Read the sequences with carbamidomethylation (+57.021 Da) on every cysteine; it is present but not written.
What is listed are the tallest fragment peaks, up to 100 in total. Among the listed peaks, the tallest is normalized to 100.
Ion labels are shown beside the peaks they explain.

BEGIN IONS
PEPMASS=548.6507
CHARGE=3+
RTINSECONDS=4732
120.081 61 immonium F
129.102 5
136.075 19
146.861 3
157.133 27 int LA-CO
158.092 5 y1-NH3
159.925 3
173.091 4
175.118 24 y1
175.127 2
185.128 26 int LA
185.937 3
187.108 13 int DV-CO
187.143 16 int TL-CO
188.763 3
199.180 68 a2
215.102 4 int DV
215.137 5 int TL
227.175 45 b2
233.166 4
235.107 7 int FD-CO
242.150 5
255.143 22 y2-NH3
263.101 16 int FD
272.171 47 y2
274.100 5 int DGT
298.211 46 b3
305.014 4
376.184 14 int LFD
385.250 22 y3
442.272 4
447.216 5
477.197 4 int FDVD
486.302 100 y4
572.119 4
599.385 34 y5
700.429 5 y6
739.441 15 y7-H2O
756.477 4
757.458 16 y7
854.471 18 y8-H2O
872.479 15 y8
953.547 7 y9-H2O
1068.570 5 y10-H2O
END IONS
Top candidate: ILALFDVDGTLTIPR
Reliability: 0.99
PTMs: none | Elemental formula: C76H126N18O22 | Error: +0.5 ppm | Share of listed intensity explained: 91% | Cleavages seen: 10 of 14 | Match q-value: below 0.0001 | Protein match: Phosphomannomutase (PTTT1_LOCUS18833, A0A8J9S4Z1) | Organism: Phaeodactylum tricornutum | Observed mass: 1642.930 Da

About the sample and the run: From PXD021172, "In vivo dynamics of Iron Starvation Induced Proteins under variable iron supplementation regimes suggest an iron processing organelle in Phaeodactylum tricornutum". The sample was prepared from Phaeodactylum tricornutum. Digest: trypsin. Data were collected on Q Exactive Plus.